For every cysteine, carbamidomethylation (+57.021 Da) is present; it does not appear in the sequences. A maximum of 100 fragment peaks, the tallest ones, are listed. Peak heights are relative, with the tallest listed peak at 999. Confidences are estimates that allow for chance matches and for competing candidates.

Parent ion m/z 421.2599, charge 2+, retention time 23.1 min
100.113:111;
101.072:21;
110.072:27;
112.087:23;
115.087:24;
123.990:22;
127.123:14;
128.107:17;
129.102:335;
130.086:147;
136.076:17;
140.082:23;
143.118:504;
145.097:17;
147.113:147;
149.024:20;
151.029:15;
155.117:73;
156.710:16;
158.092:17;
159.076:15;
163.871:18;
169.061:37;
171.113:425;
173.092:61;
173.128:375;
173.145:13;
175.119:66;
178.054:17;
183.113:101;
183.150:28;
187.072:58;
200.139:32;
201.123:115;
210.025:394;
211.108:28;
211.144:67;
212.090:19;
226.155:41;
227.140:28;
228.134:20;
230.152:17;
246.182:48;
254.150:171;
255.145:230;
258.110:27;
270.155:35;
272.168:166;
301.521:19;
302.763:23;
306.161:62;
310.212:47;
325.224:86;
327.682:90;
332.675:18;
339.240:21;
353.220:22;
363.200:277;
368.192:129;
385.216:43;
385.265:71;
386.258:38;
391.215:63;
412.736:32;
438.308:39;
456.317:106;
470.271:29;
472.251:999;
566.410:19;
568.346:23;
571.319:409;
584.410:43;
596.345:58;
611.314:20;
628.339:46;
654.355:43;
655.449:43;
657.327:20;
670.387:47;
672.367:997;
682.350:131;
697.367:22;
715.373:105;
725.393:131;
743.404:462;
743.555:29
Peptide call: [+27.9949]-TGAKLPVK
How sure: low
Neutral mass: 840.505 Da
Explained peaks: 129.102 [y1-H2O], 147.113 [y1], 130.086 [y1-NH3], 368.192 [b4-H2O], 456.317 [y4], 325.224 [y3-H2O], 187.072 [b2], 596.345 [b6], 246.182 [y2], 584.410 [y5], 655.449 [y6], 438.308 [y4-H2O], 169.061 [b2-H2O], 258.110 [b3], 568.346 [a6], 159.076 [a2]

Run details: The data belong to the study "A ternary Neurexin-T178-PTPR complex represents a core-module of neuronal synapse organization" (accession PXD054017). Organisms in this study: Mus musculus and Rattus norvegicus. The digesting enzyme was trypsin.